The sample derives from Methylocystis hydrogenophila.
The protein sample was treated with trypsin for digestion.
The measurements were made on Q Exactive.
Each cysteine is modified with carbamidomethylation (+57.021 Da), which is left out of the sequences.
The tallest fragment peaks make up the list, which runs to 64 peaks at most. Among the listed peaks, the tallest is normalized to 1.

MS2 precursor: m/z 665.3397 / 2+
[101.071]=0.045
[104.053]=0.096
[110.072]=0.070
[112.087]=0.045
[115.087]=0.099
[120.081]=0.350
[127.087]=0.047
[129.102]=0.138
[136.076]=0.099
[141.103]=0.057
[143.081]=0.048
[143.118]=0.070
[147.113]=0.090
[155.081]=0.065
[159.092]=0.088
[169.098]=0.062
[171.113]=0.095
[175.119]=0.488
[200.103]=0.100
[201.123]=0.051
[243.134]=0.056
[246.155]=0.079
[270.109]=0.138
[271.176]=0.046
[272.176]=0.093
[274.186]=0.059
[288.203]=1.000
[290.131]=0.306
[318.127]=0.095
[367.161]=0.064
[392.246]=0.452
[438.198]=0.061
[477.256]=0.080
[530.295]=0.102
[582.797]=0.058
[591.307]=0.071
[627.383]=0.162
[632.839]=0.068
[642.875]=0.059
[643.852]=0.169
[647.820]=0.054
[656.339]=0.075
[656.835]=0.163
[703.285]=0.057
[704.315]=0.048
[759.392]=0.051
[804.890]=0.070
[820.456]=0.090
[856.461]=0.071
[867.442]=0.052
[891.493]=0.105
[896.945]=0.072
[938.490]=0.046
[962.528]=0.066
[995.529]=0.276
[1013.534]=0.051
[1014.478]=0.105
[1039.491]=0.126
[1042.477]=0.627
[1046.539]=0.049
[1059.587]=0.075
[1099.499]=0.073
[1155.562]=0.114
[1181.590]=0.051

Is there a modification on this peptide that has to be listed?
No, none to report.

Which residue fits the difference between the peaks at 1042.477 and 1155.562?
Taking the difference yields 113.085, in agreement with leucine or isoleucine (L/I), residue mass 113.084.

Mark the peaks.
y1 +R: 175.119
y2 +I: 288.203
y5 +PLE: 627.383
y6++ +R: 392.246
b2 +MW: 318.127
b9: 1042.477
b10 +I: 1155.562
y2-NH3: 271.176
y9-NH3: 995.529
y10-NH3++: 591.307
a2: 290.131
a9: 1014.478
parent-H2O++: 656.339
LE internal: 243.134
imm(M): 104.053
imm(R-NH3): 112.087
imm(W): 159.092

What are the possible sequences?
* MWGGDRPLEIR, 99%

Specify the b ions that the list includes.
b2, b9 and b10.

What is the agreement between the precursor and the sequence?
Theoretical m/z = 665.3402, thus error = -0.8 ppm.

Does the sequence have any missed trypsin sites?
None present.